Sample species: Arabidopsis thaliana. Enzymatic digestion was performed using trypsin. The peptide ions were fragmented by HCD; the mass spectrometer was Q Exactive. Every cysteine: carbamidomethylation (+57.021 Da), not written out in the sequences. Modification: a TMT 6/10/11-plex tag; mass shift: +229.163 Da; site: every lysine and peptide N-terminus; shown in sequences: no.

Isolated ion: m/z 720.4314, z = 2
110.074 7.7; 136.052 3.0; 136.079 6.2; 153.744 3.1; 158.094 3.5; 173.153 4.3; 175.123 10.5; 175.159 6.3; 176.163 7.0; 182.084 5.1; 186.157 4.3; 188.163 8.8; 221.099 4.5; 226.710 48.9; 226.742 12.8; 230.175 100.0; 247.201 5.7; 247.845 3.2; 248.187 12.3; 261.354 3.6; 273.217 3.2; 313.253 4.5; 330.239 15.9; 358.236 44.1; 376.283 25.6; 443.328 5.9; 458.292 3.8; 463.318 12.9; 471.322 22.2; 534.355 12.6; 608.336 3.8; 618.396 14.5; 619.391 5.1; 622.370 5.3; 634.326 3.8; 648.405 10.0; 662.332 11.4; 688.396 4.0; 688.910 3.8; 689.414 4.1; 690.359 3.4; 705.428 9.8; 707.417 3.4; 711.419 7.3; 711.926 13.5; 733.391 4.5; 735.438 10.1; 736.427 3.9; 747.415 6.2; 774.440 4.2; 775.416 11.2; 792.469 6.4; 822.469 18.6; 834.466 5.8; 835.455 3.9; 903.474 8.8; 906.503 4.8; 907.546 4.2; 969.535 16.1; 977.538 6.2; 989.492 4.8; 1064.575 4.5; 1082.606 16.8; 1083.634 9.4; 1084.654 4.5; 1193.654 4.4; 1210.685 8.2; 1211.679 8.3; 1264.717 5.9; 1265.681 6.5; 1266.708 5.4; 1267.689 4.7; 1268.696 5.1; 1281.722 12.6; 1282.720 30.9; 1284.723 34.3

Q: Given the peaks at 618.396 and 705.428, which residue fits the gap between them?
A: The spacing of 87.032 matches serine (S), whose residue mass is 87.032.

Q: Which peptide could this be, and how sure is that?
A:
1. QLFSSNASK	99%

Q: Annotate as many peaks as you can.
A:
intact tag 230.175
b1 358.236
y1 376.283
b2 471.322
y6 822.469
y8 1082.606
y7 969.535
a1 330.239
b3 618.396
precursor-NH3 2+ 711.926
y2 463.318
y3 534.355
y5 735.438
y4 648.405
b4 705.428
precursor-H2O 2+ 711.419
b5 792.469
b7 977.538
a2 443.328
b3 13C 619.391
b6 906.503
b8 1064.575
b5-H2O 774.440
b4-NH3 688.396

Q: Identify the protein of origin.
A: Syntaxin-32 (SYP32, Q9LK09), residues 177 to 185 (other genes whose proteins hold it: 1).